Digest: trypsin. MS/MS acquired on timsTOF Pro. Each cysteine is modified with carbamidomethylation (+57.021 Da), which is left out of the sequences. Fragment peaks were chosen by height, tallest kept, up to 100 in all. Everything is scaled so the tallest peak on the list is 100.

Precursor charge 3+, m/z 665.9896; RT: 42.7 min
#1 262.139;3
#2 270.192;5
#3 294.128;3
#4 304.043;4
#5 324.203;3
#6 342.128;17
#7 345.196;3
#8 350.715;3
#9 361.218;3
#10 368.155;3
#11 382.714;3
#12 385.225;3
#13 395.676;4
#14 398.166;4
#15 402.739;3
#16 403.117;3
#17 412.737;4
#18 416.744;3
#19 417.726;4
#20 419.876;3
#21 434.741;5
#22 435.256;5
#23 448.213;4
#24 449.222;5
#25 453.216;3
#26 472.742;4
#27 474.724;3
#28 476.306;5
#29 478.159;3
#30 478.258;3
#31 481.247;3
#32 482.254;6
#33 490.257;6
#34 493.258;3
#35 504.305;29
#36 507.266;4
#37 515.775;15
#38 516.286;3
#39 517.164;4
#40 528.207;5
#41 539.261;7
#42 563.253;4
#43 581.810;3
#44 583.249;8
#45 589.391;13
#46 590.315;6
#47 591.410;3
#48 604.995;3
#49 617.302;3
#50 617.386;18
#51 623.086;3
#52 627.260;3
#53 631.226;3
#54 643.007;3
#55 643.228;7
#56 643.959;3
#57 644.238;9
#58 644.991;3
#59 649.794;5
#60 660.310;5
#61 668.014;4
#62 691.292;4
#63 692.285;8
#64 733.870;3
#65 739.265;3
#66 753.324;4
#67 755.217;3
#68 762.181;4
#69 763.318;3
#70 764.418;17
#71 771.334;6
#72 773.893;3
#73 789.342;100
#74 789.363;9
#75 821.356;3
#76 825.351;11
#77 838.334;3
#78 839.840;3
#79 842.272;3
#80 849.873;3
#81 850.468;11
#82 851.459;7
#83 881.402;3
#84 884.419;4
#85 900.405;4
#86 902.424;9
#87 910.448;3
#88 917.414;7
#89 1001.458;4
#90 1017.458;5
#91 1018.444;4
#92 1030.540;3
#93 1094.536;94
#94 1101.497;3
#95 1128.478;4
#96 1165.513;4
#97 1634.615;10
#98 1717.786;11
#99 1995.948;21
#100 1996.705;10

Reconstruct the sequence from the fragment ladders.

Neutral mass 1994.947 Da (precursor m/z 665.9896, 3+).

Reading from the C-terminal end, the y series starts at water plus a proton (19.018):
y2 262.139: +243.121 = a gap that may be D + K, or R + S (this step gives no order)
y3 448.213: +186.074 = W
y4 563.253: +115.040 = D
y5 692.285: +129.032 = E
y6 789.342: +97.057 = P
y7 902.424: +113.082 = L/I
y8 1017.458: +115.034 = D
The gap from the last y ion to the whole peptide (MH+) is 978.50, which corresponds to residues not identified by this step

b series, read from the N-terminus, beginning at a proton (1.007):
b2 270.192: +269.185 = a gap that may be L/I + R (this step gives no order)
b4 504.305: +234.113 = a gap that may be A + Y, or F + S, or H + P (this step gives no order)
b5 617.386: +113.081 = L/I
b6 764.418: +147.032 = M(+15.99)
b7 851.459: +87.041 = S
b9 1094.536: +243.077 = a gap that may be D + Q, or E + N (this step gives no order)

The complement of y 1017.458 lies 128.04 from b 851.459: Q

Result: <gap 269.185><gap 234.113>LM[Oxidation]SQDLPEDW<gap 243.121>, incomplete where a mass is shown. Each L may be isoleucine.

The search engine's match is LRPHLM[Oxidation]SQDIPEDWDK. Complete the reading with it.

LR weighs 269.185, for the gap of 269.185.
PH weighs 234.112, for the gap of 234.113.
DK weighs 243.122, for the gap of 243.121.
Calculated mass 1994.952 Da; observed 1994.947 Da.

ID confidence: 0.99
Ion assignments: y2 = 262.139, y3 = 448.213, y4 = 563.253, y5 = 692.285, y6 = 789.342, y7 = 902.424, y8 = 1017.458, b2 = 270.192, b4 = 504.305, b5 = 617.386, b6 = 764.418, b6 2+ = 382.714, b7 = 851.459, b8 2+ = 490.257, b9 = 1094.536, y6-H2O = 771.334, y7-H2O = 884.419, y9-NH3 = 1128.478, b7-NH3 2+ = 417.726, b8-H2O 2+ = 481.247, b9-CH4SO = 1030.540, b9-NH3 2+ = 539.261, b14-NH3 = 1717.786, a4 = 476.306, a5 = 589.391, parent-NH3 3+ = 660.310, parent = 1995.948, int PED = 342.128, int M[Oxidation]SQD = 478.159, int PEDW = 528.207